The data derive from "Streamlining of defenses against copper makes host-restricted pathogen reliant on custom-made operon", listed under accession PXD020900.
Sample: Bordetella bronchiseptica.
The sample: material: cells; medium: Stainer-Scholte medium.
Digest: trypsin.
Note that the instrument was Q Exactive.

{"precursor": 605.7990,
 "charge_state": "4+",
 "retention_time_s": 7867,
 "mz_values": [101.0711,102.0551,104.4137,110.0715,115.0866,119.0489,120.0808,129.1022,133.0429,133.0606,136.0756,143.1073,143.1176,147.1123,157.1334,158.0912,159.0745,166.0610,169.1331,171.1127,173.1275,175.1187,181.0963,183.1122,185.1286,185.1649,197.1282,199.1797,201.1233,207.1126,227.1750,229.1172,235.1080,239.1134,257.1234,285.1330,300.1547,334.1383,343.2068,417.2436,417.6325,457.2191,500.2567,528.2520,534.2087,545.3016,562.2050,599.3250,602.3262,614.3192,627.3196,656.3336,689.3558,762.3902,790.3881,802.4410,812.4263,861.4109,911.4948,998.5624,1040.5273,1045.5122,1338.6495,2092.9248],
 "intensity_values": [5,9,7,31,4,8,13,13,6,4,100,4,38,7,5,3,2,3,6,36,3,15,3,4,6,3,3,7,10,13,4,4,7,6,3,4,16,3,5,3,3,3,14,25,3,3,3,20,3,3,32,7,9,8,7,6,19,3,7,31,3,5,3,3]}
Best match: DRGAGAVYAYC(cam)THPVLSGGAIER
Estimated confidence: 99%
Mods: carbamidomethylation on C11
Elemental formula: C104H162N32O33S
Theoretical neutral mass: 2419.1703 Da
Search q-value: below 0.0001
Observed mass: 2419.167 Da
Residues whose order the peaks leave open: D1-G5, Y10-H13, P14-V15, G19-A20, I21-E22
Explained peaks: 102.06 (immonium E), 110.07 (immonium H), 133.04 (immonium C(cam)), 136.08 (immonium Y), 143.12 (int AV-CO), 157.13 (int AI-CO), 158.09 (y1-NH3), 169.13 (int PV-CO), 171.11 (int AV), 173.13 (int LS-CO), 175.12 (y1), 183.11 (int LS-H2O), 185.13 (int AI), 197.13 (int PV), 201.12 (int LS), 207.11 (int YA-CO), 235.11 (int YA), 239.11 (int TH), 257.12 (int GAGA), 417.24 (y3), 457.22 (b5), 500.26 (a6), 528.25 (b6), 545.30 (y5), 562.21 (int YC(cam)TH), 599.33 (a7), 602.33 (y6), 627.32 (b7), 689.36 (y7), 762.39 (a8), 790.39 (b8), 802.44 (y8), 861.41 (b9), 998.56 (y10)